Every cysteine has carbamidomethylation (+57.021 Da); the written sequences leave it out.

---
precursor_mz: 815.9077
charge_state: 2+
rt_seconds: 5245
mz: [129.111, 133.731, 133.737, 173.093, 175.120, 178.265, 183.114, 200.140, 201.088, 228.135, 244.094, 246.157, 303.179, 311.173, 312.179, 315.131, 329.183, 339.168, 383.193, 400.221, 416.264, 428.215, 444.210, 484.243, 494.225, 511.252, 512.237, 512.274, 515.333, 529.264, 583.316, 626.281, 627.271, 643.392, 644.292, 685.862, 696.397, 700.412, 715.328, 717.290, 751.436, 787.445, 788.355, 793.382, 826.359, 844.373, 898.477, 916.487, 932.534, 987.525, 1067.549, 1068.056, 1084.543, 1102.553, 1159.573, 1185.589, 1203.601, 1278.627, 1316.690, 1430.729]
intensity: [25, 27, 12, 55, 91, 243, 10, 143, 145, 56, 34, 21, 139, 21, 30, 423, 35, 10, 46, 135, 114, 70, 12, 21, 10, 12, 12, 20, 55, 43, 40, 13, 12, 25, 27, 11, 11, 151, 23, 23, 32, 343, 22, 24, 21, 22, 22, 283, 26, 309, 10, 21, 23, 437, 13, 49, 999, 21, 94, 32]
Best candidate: AENITDAESGQVLGAR (secure, 99%)
Modified residues: none | Theoretical neutral mass: 1629.7958 Da | Precursor mass error: +3.1 ppm | Explained intensity: 86% | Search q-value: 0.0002 | From protein: histidine kinase (chvG, Q2KE68) | Protein positions: 585-600
Explained peaks:
m/z 1203.601: y12
m/z 1102.553: y11
m/z 315.131: b3
m/z 787.445: y8
m/z 987.525: y10
m/z 916.487: y9
m/z 700.412: y7
m/z 201.088: b2
m/z 200.140: internal-NI-CO
m/z 303.179: y3
m/z 400.221: a4
m/z 416.264: y4
m/z 1316.690: y13
m/z 175.120: y1
m/z 428.215: b4
m/z 228.135: internal-NI
m/z 173.093: a2
m/z 515.333: y5
m/z 1185.589: y12-H2O
m/z 529.264: b5
m/z 329.183: internal-NIT
m/z 244.094: internal-EN
m/z 1430.729: y14
m/z 644.292: b6
m/z 643.392: y6
m/z 715.328: b7
m/z 1084.543: y11-H2O
m/z 898.477: y9-H2O
m/z 844.373: b8
m/z 826.359: b8-H2O
m/z 246.157: y2
m/z 311.173: internal-NIT-H2O
m/z 626.281: b6-H2O
m/z 627.271: b6-NH3
m/z 511.252: b5-H2O
m/z 512.237: b5-NH3
m/z 444.210: internal-NITD

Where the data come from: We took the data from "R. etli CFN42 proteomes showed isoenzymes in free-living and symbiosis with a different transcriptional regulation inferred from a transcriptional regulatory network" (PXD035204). Sample organism: Rhizobium etli CFN 42. Experimental condition: strain: CFN42; material: bacteroids from root nodules; setting: symbiosis with Phaseolus vulgaris; time: 18 days post-inoculation. Protein digestion was performed with trypsin. How were the spectra acquired? On LTQ, using HCD.